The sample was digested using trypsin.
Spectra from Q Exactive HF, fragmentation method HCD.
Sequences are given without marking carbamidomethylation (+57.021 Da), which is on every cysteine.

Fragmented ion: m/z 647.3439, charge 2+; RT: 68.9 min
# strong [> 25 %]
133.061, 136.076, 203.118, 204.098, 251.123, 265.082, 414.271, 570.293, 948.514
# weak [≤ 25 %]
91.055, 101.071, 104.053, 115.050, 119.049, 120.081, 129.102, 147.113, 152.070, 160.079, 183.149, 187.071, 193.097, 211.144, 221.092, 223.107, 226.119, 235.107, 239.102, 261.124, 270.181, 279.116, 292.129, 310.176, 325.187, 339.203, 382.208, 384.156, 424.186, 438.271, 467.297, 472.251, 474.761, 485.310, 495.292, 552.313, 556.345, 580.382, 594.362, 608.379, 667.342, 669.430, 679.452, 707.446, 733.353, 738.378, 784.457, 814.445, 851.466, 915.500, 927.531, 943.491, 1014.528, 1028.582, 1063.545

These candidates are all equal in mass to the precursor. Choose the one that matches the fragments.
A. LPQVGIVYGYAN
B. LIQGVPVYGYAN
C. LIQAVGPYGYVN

A fits best.

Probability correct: 0.99
Assigned peaks:
- 133.061: y1
- 204.098: y2
- 424.186: y4
- 211.144: b2
- 339.203: b3
- 438.271: b4
- 495.292: b5
- 608.379: b6
- 707.446: b7
- 927.531: b9
- 115.050: y1-H2O
- 187.071: y2-NH3
- 183.149: a2
- 467.297: a5
- 580.382: a6
- 679.452: a7
- 270.181: int VGI
- 292.129: int GYA
- 325.187: int PQV
- 382.208: int PQVG
- 384.156: int YGY
- 594.362: int PQVGIV
- 101.071: immonium Q
- 136.076: immonium Y